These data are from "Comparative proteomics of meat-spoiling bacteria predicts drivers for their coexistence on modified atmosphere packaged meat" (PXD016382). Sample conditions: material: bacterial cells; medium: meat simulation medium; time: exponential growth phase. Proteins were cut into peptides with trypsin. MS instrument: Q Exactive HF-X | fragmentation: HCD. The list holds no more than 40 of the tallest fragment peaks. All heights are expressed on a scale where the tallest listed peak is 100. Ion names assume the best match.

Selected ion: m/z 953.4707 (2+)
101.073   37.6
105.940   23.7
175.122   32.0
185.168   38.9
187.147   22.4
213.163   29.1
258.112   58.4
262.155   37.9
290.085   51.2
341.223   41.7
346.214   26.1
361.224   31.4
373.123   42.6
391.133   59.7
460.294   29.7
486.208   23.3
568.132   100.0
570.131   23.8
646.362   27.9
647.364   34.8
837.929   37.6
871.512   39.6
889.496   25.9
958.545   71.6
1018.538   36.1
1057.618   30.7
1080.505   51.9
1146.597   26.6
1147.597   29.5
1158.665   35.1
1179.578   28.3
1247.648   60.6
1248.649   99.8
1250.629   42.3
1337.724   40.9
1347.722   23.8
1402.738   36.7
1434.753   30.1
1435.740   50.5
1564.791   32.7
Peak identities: 346.214 [y3+], 871.512 [y9+], 958.545 [y10+], 1057.618 [y11+], 1158.665 [y12+], 1402.738 [y14+], 290.085 [b2+], 391.133 [b3+], 373.123 [b3-H2O+], 486.208 [b4-H2O+], 101.073 [immonium Q]
Best candidate: C(cam)ETIDETVSGAVQAVQAK, 0.90
Modified residues: carbamidomethylation on C1 | Calculated monoisotopic mass: 1904.9150 Da | Explained intensity: 28% | Measured neutral mass: 1904.927 Da | Order taken from the database: C1-E2, D5-E6, G10-V15, Q16-K18